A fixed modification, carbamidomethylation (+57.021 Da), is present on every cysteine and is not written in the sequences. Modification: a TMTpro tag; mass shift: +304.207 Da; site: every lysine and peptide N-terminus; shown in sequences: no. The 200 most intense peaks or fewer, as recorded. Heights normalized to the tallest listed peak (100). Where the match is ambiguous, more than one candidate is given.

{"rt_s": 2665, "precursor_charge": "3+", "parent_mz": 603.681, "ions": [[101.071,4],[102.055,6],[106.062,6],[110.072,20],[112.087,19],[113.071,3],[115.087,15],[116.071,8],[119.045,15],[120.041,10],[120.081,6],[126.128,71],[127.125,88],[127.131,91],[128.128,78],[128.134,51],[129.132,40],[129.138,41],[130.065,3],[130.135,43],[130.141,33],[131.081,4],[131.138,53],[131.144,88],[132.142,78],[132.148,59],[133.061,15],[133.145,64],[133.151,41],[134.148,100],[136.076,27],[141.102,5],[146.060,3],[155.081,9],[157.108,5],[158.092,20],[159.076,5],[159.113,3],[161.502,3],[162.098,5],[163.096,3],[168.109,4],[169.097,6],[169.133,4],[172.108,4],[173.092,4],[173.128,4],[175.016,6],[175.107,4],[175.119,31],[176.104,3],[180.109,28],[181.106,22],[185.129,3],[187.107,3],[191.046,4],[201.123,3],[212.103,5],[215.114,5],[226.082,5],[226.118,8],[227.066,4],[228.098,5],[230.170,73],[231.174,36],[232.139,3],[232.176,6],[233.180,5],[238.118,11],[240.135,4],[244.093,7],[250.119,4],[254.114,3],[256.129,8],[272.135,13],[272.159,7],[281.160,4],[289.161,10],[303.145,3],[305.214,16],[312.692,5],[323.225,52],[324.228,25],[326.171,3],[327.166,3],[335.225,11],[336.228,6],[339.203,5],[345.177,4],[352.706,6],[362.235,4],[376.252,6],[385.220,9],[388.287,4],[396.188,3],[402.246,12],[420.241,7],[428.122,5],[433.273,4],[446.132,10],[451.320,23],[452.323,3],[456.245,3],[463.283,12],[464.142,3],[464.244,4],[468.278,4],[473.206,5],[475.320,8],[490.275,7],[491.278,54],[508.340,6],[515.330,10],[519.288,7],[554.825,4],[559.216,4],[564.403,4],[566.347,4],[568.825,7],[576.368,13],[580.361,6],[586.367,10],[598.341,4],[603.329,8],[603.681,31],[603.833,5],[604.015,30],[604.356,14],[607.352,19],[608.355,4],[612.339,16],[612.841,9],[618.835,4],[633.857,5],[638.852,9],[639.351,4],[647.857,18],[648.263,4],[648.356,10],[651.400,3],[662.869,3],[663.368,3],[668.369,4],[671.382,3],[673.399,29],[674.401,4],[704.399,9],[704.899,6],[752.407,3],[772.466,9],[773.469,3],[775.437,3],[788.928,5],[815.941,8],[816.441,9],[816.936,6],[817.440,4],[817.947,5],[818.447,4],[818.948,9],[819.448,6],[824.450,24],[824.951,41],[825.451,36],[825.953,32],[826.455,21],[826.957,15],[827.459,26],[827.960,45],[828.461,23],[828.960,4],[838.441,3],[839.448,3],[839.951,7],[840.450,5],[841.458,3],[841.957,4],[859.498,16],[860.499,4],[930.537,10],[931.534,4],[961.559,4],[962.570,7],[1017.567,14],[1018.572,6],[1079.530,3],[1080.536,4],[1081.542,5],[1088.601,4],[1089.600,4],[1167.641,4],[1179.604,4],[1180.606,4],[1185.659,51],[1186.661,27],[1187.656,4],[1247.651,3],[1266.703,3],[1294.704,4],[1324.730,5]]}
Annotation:
175.119 y1 +R
232.139 y2 +G
289.161 y3 +G
402.246 y4 +I
515.330 y5 +L
586.367 y6 +A
673.399 y7 +S
772.466 y8 +V
859.498 y9 +S
930.537 y10 +A
1017.567 y11 +S
1088.601 y12 +A
1185.659 y13 +P
671.382 y14++ +R
468.278 b1 +Y
312.692 b2++ +R
519.288 b7++
568.825 b8++ +V
612.339 b9++ +S
1294.704 b10 +A
647.857 b10++
704.399 b11++ +L
157.108 y1-H2O
158.092 y1-NH3
215.114 y2-NH3
272.135 y3-NH3
385.220 y4-NH3
1167.641 y13-H2O
1324.730 y14-NH3
662.869 y14-NH3++
607.352 b2-NH3
352.706 b3-NH3++
775.437 b4-NH3
638.852 b10-H2O++
603.681 precursor+++
238.118 internal PAS-H2O
256.129 internal PAS
272.159 internal SAL
327.166 internal PASA
345.177 internal SASV
112.087 R-NH3 immonium
136.076 Y immonium
305.214 tag ion
126.128 reporter
127.125 reporter
127.131 reporter
128.128 reporter
128.134 reporter
129.132 reporter
129.138 reporter
130.135 reporter
130.141 reporter
131.138 reporter
131.144 reporter
132.142 reporter
132.148 reporter
133.145 reporter
133.151 reporter
134.148 reporter
604.015 precursor+++ isotope
608.355 b2-NH3 isotope
612.841 b9++ isotope
639.351 b10-H2O++ isotope
648.356 b10++ isotope
663.368 y14-NH3++ isotope
674.401 y7 isotope
704.899 b11++ isotope
773.469 y8 isotope
860.499 y9 isotope
931.534 y10 isotope
1018.572 y11 isotope
1089.600 y12 isotope
1186.661 y13 isotope
1187.656 y13 2nd isotope
Proposed peptide: YRPASASVSALIGGR
Confidence in the match: near certain
Modified residues: only the fixed ones
Chemical formula: C73[13C]7H134N22[15N]2O23
Theoretical neutral mass: 1808.0229 Da
Bond coverage: 14 of 14
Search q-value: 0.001
Observed mass: 1808.021 Da
Order not fixed by the main ion series: none

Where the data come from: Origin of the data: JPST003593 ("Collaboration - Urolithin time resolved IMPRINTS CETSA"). Biological source: Homo sapiens. Sample details: strain: HEK293; material: cells; fraction: 2. The peptides come from proteins digested with trypsin. Instrument: Q Exactive (fragmentation by HCD).